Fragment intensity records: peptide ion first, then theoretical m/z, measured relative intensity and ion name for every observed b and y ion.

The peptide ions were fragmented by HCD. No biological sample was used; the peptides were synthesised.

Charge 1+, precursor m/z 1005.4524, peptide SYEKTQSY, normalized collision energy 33
251.103|0.76 [b2]
380.145|0.59 [b3]
508.240|0.42 [b4]
609.288|1.00 [b5]
626.314|0.73 [y5]
737.346|0.58 [b6]
824.378|0.32 [b7]

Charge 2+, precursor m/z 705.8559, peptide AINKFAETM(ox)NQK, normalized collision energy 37
147.113|0.27 [y1]
185.128|1.00 [b2]
275.171|0.25 [y2]
299.171|0.41 [b3]
389.214|0.69 [y3]
427.266|0.12 [b4]
536.250|0.27 [y4]
556.774|0.08 [y9²⁺]
574.335|0.51 [b5]
613.795|0.08 [y10²⁺]
637.297|0.51 [y5]
645.372|0.17 [b6]
766.340|0.29 [y6]
837.377|0.81 [y7]
875.462|0.05 [b8]
984.445|0.73 [y8]
1112.541|0.10 [y9]
1226.583|0.07 [y10]

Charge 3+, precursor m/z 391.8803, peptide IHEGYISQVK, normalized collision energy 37
147.113|0.43 [y1]
246.181|0.61 [y2]
251.150|0.97 [b2]
374.240|0.05 [y3]
380.193|0.38 [b3]
437.214|0.38 [b4]
461.272|1.00 [y4]
514.264|0.01 [b9²⁺]
574.356|0.10 [y5]
600.278|0.21 [b5]

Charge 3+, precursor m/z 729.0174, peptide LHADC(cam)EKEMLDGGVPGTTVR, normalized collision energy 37
175.119|0.24 [y1]
251.150|0.57 [b2]
315.682|0.14 [y6²⁺]
322.187|0.16 [b3]
375.235|0.05 [y3]
437.214|0.05 [b4]
476.283|0.04 [y4]
492.216|0.05 [b8²⁺]
533.304|0.18 [y5]
557.736|0.07 [b9²⁺]
597.245|0.04 [b5]
630.357|1.00 [y6]
726.288|0.09 [b6]
786.447|0.10 [y8]
843.468|0.45 [y9]
958.495|0.37 [y10]
983.425|0.05 [b8]
1071.579|0.17 [y11]
1202.620|0.09 [y12]
1331.662|0.07 [y13]

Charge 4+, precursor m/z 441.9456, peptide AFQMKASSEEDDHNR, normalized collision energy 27
175.119|0.08 [y1]
213.614|0.17 [y3²⁺]
219.113|0.33 [b2]
271.128|0.33 [y4²⁺]
289.162|0.25 [y2]
328.641|0.12 [y5²⁺]
347.171|0.08 [b3]
393.162|0.25 [y6²⁺]
426.221|0.29 [y3]
429.857|0.17 [y11³⁺]
473.537|0.33 [y12³⁺]
501.200|0.38 [y8²⁺]
516.223|0.54 [y13³⁺]
541.248|0.21 [y4]
544.716|0.54 [y9²⁺]
565.246|1.00 [y14³⁺]
580.234|0.71 [y10²⁺]
644.282|0.50 [y11²⁺]
656.275|0.33 [y5]
709.802|0.33 [y12²⁺]
785.317|0.29 [y6]
1159.461|0.08 [y10]

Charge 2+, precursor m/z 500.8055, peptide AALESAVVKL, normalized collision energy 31
132.102|0.07 [y1]
143.081|0.45 [b2]
256.166|0.32 [b3]
260.197|0.57 [y2]
359.265|0.24 [y3]
373.226|0.03 [y7²⁺]
385.208|0.12 [b4]
429.768|0.23 [y8²⁺]
458.334|0.14 [y4]
465.287|0.03 [y9²⁺]
529.371|0.17 [y5]
543.277|0.09 [b6]
616.403|1.00 [y6]
642.346|0.17 [b7]
741.414|0.05 [b8]
745.445|0.93 [y7]
858.529|0.71 [y8]
929.567|0.12 [y9]

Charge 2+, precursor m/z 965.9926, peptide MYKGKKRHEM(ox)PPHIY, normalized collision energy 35
182.081|0.03 [y1]
295.165|0.05 [y2]
432.224|0.20 [y3]
480.228|0.05 [b4]
529.277|0.19 [y4]
608.323|0.11 [b5]
626.330|1.00 [y5]
653.331|0.05 [b10²⁺]
736.417|0.12 [b6]
750.384|0.07 [b12²⁺]
818.914|0.80 [b13²⁺]
875.456|0.37 [b14²⁺]
892.519|0.13 [b7]
1029.578|0.11 [b8]
1158.620|0.27 [b9]
1305.656|0.32 [b10]
1508.779|0.07 [y12]

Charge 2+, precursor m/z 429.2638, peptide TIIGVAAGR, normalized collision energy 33
175.119|0.09 [y1]
215.139|0.29 [b2]
232.140|0.02 [y2]
303.178|0.05 [y3]
374.215|0.19 [y4]
385.245|0.02 [b4]
473.283|0.10 [y5]
530.305|0.72 [y6]
643.389|1.00 [y7]
756.473|0.01 [y8]

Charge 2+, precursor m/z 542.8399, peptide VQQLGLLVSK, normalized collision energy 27
147.113|0.03 [y1]
228.134|0.79 [b2]
234.145|0.18 [y2]
333.213|0.10 [y3]
356.193|0.26 [b3]
365.247|0.01 [y7²⁺]
429.276|0.03 [y8²⁺]
446.297|0.13 [y4]
469.277|0.06 [b4]
493.306|0.14 [y9²⁺]
526.298|0.02 [b5]
559.381|0.04 [y5]
616.403|0.45 [y6]
639.382|0.02 [b6]
729.487|0.39 [y7]
752.466|0.03 [b7]
851.535|0.02 [b8]
857.545|1.00 [y8]
985.604|0.03 [y9]

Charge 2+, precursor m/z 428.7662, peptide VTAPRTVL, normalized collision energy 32
132.102|0.24 [y1]
201.123|0.20 [b2]
293.190|0.06 [y5²⁺]
488.319|0.05 [y4]
525.314|0.07 [b5]
585.372|0.77 [y5]
626.362|0.06 [b6]
656.409|1.00 [y6]
725.430|0.06 [b7]
757.457|0.83 [y7]